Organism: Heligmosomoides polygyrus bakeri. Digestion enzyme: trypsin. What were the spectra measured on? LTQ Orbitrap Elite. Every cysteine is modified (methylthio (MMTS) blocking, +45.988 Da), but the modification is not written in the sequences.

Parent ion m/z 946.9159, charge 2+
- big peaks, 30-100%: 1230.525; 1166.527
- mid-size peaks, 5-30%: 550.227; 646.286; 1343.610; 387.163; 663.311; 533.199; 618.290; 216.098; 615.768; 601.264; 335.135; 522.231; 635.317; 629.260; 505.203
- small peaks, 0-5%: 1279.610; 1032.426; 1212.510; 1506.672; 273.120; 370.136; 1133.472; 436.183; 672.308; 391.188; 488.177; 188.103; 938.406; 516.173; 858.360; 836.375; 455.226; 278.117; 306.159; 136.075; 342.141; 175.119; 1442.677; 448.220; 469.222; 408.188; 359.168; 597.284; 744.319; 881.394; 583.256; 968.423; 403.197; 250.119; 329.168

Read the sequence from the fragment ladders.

The precursor sits at m/z 946.9159 with charge 2+, so the neutral mass is 1891.817 Da.

y fragments, read from the C-terminus, starting with one water and one proton (19.018):
y1 175.119: +156.101 = R
y2 306.159: +131.040 = M
y3 469.222: +163.063 = Y
y4 597.284: +128.062 = Q
y5 744.319: +147.035 = M(+15.99)
y6 858.360: +114.041 = N
y8 1032.426: +174.066 = tentatively S + S
y9 1133.472: +101.046 = T
y10 1230.525: +97.053 = P
y11 1343.610: +113.085 = L/I
y12 1506.672: +163.062 = Y
Last y ion to MH+: 386.15 = a stretch that the mass alone does not identify

b ions: N-terminus first, starting mass one proton (1.007):
b2 216.098: +215.091 = a gap that fits N + T, or Q + S (order open)
b3 273.120: +57.022 = G
b4 387.163: +114.043 = N
b5 550.227: +163.064 = Y
b6 663.311: +113.084 = L/I

These steps get as far as <215.091>GNYLPT<174.066>NM(ox)QYMR, leaving the gaps open. Mass does not tell L from I, so L stands for either.

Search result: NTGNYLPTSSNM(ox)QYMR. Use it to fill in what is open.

215.091 = NT (calculated 215.091)
174.066 = SS (calculated 174.064)
Its calculated mass is 1891.819 Da, and the precursor gives 1891.817.

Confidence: 0.99
Identified fragments: 175.119: y1 | 306.159: y2 | 469.222: y3 | 597.284: y4 | 744.319: y5 | 858.360: y6 | 1032.426: y8 | 1133.472: y9 | 1230.525: y10 | 615.768: y10^2 | 1343.610: y11 | 672.308: y11^2 | 1506.672: y12 | 216.098: b2 | 273.120: b3 | 387.163: b4 | 550.227: b5 | 663.311: b6 | 881.394: y7-CH4SO | 968.423: y8-CH4SO | 1166.527: y10-CH4SO | 1212.510: y10-H2O | 1279.610: y11-CH4SO | 1442.677: y12-CH4SO | 370.136: b4-NH3 | 533.199: b5-NH3 | 646.286: b6-NH3 | 188.103: a2 | 359.168: a4 | 522.231: a5 | 635.317: a6 | 938.406: precursor-NH3^2 | 335.135: int(GNY) | 436.183: int(TGNY) | 448.220: int(GNYL) | 136.075: immonium Y